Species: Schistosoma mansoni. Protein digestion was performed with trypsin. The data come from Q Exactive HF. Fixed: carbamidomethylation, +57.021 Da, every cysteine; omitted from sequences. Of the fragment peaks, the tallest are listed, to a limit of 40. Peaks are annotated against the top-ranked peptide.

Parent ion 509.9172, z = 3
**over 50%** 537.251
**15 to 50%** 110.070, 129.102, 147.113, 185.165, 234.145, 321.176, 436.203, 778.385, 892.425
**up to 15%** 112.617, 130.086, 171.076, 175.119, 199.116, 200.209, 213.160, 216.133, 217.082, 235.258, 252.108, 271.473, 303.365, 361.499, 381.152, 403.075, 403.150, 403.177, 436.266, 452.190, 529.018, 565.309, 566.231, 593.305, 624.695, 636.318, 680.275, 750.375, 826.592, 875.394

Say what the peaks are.
147.113: y1 +K, 234.145: y2 +S, 321.176: y3 +S, 436.203: y4 +D, 537.251: y5 +T, 636.318: y6 +V, 213.160: b2 +LV, 593.305: b5 +NHE, 778.385: b7 +AN, 892.425: b8 +N, 129.102: y1-H2O, 130.086: y1-NH3, 216.133: y2-H2O, 875.394: b8-NH3, 185.165: a2, 565.309: a5, 217.082: internal TD, 252.108: internal NH, 381.152: internal NHE, 452.190: internal NHEA, 110.070: imm. H

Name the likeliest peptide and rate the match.
LVNHEANNVTDSSK (0.99)

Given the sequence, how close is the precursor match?
Against the calculated m/z of 509.9181, the error is -1.8 ppm.

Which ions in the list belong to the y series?
y1, y2, y3, y4, y5 and y6.

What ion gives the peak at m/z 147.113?
The annotation at m/z 147.113 is y1, which stands for the last residue (K), charge 1+.